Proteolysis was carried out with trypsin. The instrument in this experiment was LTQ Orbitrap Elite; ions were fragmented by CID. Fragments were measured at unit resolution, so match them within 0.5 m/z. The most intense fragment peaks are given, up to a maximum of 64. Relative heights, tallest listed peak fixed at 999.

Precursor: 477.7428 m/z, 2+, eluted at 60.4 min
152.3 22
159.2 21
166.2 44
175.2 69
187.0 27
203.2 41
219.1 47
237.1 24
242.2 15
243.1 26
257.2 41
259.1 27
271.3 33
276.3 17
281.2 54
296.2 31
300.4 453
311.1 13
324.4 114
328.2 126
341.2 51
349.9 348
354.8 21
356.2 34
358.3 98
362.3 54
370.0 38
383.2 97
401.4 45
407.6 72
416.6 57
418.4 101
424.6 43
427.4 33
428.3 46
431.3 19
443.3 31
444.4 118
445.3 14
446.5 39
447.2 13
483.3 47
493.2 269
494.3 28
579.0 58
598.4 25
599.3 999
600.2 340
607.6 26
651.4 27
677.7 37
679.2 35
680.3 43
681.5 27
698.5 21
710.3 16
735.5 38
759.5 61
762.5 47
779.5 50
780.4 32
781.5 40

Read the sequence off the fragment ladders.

The precursor sits at m/z 477.7428 with charge 2+, so the neutral mass is 953.471 Da.

y ladder, starting at 19.018 for water plus a proton, read from the C-terminus:
y1 175.2: +156.2 = R
y2 276.3: +101.1 = T
y4 599.3: +323.0 = tentatively C(+57.02) + Y, or H + W, order unknown
y5 698.5: +99.2 = V
Last y ion to whole peptide (MH+): 256.0 = perhaps K/Q + K/Q

b ions, from the N-terminus, starting at a proton (1.007):
b2 257.2: +256.2 = perhaps K/Q + K/Q
b3 356.2: +99.0 = V
b4 493.2: +137.0 = H
b5 679.2: +186.0 = W
From the final b ion to the whole peptide (MH+ minus water): 257.3 = tentatively A + W, or C(+57.02) + P, or E + K/Q, or R + T, order unknown

These singly charged ions give only part of the sequence: [256.2 Da]VHWTR.

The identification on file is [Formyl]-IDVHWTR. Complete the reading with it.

Gap 256.2 -> [Formyl]-ID (256.106)
The peptide's calculated mass is 953.472 Da.

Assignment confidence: very likely
Fragment annotation:
m/z 159.2: immonium W
m/z 175.2: y1
m/z 257.2: b2
m/z 276.3: y2
m/z 300.4: y4++
m/z 328.2: a3
m/z 349.9: y5++
m/z 356.2: b3
m/z 444.4: y3-H2O
m/z 493.2: b4
m/z 494.3: b4 isotope
m/z 599.3: y4
m/z 600.2: y4 isotope
m/z 679.2: b5
m/z 698.5: y5
m/z 762.5: b6-H2O